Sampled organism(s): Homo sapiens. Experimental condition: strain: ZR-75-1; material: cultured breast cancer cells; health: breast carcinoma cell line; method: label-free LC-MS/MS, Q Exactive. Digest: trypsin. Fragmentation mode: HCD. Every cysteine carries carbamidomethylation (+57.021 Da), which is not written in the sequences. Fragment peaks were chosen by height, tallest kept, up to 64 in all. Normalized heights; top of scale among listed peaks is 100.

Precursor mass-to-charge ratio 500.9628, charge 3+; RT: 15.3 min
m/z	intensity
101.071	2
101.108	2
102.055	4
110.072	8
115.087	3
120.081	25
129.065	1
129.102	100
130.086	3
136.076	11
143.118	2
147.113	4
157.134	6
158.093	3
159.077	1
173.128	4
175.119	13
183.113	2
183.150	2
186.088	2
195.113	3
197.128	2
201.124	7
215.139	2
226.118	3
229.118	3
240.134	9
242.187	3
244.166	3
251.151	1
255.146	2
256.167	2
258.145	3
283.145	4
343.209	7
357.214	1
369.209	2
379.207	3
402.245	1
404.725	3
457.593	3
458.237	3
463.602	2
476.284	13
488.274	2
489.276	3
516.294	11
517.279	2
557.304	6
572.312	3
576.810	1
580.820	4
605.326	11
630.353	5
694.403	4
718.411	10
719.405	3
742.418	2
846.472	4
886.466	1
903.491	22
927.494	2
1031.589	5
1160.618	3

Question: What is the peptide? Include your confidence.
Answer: IKVEKGQLESTLR
Certainty: very high, 99%

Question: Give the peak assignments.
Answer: imm(Q) 101.07, imm(K) 101.11, imm(E) 102.06, y1-17 158.09, y1 175.12, b2 242.19, internal KVE 357.21, y4 476.28, y9(2+) 516.29, y10(2+) 580.82, y5 605.33, y11(2+) 630.35, y12(2+) 694.40, y6 718.41, y7 846.47, y8-17 886.47, y8 903.49, y9 1031.59